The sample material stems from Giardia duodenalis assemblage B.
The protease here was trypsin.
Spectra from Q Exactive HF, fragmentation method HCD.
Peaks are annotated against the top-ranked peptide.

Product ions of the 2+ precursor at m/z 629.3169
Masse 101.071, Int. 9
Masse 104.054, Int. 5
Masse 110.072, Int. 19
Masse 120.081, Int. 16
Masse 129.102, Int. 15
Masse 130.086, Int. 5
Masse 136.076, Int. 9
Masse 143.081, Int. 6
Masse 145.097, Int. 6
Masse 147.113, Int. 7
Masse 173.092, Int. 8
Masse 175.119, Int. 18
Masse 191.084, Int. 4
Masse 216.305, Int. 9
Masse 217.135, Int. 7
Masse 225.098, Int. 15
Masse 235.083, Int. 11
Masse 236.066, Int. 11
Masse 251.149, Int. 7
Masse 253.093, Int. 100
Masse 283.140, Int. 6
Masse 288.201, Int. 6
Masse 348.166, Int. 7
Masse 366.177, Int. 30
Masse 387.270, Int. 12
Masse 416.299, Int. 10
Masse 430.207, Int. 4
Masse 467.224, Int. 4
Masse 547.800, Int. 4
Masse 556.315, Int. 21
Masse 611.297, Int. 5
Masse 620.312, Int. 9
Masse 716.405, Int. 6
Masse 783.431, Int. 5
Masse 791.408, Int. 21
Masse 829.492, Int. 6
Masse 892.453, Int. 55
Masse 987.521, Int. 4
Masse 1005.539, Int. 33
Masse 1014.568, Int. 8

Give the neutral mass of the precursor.
The neutral mass is 1256.619 Da, from (m/z − 1.00728) × 2.

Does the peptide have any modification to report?
Nope.

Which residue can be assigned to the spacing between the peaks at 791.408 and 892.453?
gap=101.045; residue=threonine (T); residue mass=101.048

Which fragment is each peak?
175.12 is y1 +R, 288.20 is y2 +I, 387.27 is y3 +V, 791.41 is y7, 892.45 is y8 +T, 1005.54 is y9 +L, 253.09 is b2 +DH, 366.18 is b3 +L, 467.22 is b4 +T, 987.52 is y9-H2O, 235.08 is b2-H2O, 348.17 is b3-H2O, 225.10 is a2, 620.31 is precursor-H2O^2, 251.15 is internal HL, 104.05 is imm M, 110.07 is imm H

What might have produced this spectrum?
DHLTGTMDVIR
Posterior probability: 99%
Apparently also in the isolation window: FPGQLNADLRK (2+), giving 147.11 is y1, 416.30 is y3, 430.21 is b4, 716.41 is y6, 829.49 is y7, 1014.57 is y9